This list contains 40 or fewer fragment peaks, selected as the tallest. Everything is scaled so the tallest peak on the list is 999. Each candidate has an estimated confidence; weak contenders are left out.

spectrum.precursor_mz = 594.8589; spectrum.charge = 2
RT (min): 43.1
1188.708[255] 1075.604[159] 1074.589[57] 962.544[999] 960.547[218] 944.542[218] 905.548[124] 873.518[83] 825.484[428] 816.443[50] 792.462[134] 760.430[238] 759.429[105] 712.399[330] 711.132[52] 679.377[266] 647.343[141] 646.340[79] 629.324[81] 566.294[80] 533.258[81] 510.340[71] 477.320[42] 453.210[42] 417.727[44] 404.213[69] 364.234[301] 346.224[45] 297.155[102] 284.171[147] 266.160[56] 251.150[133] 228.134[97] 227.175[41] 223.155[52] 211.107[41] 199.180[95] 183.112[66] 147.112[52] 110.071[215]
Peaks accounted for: {"y1+": 147.112, "y2+": 284.171, "y4+": 510.340, "y6+": 712.399, "y7+": 825.484, "y8+": 962.544, "b2+": 227.175, "b3+": 364.234, "b4+": 477.320, "b6+": 679.377, "b7+": 792.462, "b8+": 905.548, "y2-H2O+": 266.160, "b3-H2O+": 346.224, "a2+": 199.180, "precursor+": 1188.708, "internal-LH-CO": 223.155, "internal-LH": 251.150, "internal-HLSD": 453.210, "imm H": 110.071}
Peptide: LLHLSDILHK
Estimated confidence: 99%
Could also be: none found
Modifications: none
Molecular formula: C55H93N15O14
Monoisotopic mass: 1187.7026 Da
Precursor error: +0.5 ppm
Intensity explained: 65%
Taxon: Staphylococcus aureus
Observed mass: 1187.703 Da
Residues whose order the peaks leave open: S5-D6
Probable co-eluting peptide: LNSIIIEAADK (2+, m/z 593.84): b2+ 228.134, y4+ 404.213, y5+ 533.258, y6+ 646.340, y7+ 759.429

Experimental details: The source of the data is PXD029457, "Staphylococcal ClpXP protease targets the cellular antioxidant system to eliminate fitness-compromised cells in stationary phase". The biological material was derived from Staphylococcus aureus. 100 µg protein reduced (DTT), alkylated (iodoacetamide), trypsin digested, C18 cleaned; 500 ng on 50 cm PepMap C18 nanoLC, 155 min gradient; Orbitrap Fusion Lumos DDA, HCD, MS1 120k, MS2 30k. Digestion: trypsin. Spectrometer: Orbitrap Fusion Lumos.